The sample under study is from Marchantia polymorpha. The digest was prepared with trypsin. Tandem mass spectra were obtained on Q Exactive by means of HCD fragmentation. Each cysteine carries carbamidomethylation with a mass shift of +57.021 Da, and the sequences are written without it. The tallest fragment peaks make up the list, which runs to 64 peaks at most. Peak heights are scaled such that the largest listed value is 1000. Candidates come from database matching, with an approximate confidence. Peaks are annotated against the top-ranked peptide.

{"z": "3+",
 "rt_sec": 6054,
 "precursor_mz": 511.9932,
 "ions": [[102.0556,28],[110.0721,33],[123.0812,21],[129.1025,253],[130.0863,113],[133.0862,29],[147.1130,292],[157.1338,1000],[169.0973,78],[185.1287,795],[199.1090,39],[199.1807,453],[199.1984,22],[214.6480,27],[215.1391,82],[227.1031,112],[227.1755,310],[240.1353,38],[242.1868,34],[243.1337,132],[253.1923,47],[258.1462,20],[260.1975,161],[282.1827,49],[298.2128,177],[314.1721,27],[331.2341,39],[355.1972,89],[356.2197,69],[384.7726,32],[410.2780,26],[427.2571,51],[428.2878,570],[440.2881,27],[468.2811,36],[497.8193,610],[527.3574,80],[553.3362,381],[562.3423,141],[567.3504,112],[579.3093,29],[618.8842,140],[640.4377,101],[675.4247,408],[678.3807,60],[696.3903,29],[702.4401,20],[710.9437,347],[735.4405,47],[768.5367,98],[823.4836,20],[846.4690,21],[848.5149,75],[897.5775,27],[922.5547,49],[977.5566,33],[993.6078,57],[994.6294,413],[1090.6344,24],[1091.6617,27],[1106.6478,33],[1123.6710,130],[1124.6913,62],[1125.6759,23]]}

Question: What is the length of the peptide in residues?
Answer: It has 14 residues.

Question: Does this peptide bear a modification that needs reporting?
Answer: No, none.

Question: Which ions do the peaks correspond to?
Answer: 147.1130 y(1), 260.1975 y(2), 331.2341 y(3), 428.2878 y(4), 214.6480 y(4)++, 527.3574 y(5), 640.4377 y(6), 768.5367 y(7), 384.7726 y(7)++, 897.5775 y(8), 994.6294 y(9), 497.8193 y(9)++, 1123.6710 y(10), 562.3423 y(10)++, 618.8842 y(11)++, 675.4247 y(12)++, 710.9437 y(13)++, 185.1287 b(2), 298.2128 b(3), 129.1025 y(1)-H2O, 130.0863 y(1)-NH3, 242.1868 y(2)-H2O, 410.2780 y(4)-H2O, 440.2881 y(8)-H2O++, 1106.6478 y(10)-NH3, 553.3362 y(10)-H2O++, 157.1338 a(2), 169.0973 internal PA, 199.1090 internal EP-CO, 199.1807 internal LI-CO, 215.1391 internal IE-CO, 227.1031 internal EP, 227.1755 internal LI, 240.1353 internal EK-H2O, 243.1337 internal IE, 258.1462 internal EK, 282.1827 internal PAL, 355.1972 internal PEK, 356.2197 internal LIE, 427.2571 internal ALIE, 468.2811 internal PEKL, 567.3504 internal PEKLV, 102.0556 imm E

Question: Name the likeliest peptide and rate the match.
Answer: LALIEPEKLVPALK
Chance of being right: 99%